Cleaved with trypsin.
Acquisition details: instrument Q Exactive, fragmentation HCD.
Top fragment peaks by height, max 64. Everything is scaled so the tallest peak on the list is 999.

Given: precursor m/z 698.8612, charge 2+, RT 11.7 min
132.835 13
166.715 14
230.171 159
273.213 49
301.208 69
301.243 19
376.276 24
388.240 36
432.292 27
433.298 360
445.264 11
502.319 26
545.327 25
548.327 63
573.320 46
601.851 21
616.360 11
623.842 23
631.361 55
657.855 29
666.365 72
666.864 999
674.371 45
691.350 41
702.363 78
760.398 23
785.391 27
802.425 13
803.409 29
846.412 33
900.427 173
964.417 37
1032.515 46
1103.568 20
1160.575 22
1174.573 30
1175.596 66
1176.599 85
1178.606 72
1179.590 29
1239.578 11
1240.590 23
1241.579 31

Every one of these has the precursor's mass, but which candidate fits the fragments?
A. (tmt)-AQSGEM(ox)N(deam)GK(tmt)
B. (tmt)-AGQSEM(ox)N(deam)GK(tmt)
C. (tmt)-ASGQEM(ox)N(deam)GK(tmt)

(C)
b and y ion matches: 7 for A, 7 for B and 9 for C.

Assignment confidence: confident, 99%
Labelled peaks: precursor-CH4SO++ = 666.86, y2 = 433.30, b7-CH4SO = 900.43, whole tag = 230.17, b5 = 702.36, b1 = 301.21, y3 = 548.33, y4-CH4SO = 631.36, a1 = 273.21, b4 = 573.32, y8-CH4SO = 1032.52, a5 = 674.37, b7 = 964.42, b2 = 388.24, a4 = 545.33, y1 = 376.28, b3 = 445.26